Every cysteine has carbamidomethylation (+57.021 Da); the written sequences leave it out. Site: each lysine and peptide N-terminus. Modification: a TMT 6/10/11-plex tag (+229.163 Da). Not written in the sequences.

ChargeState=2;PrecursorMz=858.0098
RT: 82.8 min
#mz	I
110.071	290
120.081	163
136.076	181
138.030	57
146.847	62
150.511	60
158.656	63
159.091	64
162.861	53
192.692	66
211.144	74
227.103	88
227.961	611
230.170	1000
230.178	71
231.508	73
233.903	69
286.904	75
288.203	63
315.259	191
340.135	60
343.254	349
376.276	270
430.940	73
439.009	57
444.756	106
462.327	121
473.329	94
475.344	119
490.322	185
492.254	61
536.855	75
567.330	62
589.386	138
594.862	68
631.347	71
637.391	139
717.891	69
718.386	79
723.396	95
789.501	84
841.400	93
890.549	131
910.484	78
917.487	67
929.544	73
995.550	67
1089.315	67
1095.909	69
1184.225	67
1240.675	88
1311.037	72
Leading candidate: LFFSTTSLNVK (confidence 99%)
Modified residues: only the fixed ones
Chemical formula: C75[13C]8H133N15[15N]2O21
Cleavages seen: 8 of 10
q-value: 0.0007
Protein match: Nuclear pore complex protein Nup154 (Nup154, Q9V463)
Position in protein: 346-356
Protein's organism: Drosophila melanogaster
Observed mass: 1714.005 Da
Order not shown by the fragments: S4-T5, S7-L8
Explained peaks:
Imm-F: 120.081
whole tag: 230.170
a1: 315.259
b1: 343.254
y1: 376.276
a2: 462.327
y2: 475.344
b2: 490.322
y3: 589.386
b3: 637.391
y5: 789.501
y6: 890.549
b9: 1240.675

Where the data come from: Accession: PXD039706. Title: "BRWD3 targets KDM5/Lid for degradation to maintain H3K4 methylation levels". The analysed material came from Drosophila melanogaster. Sample details: material: embryos; time: 18-24 h after egg laying; extract: anti-HA immunoprecipitation; mixed conditions: BRWD3-HA IP and Oregon-R control IP, 3 replicates each. Digestion was done with trypsin. The spectra come from Orbitrap Fusion, and fragmentation was by HCD.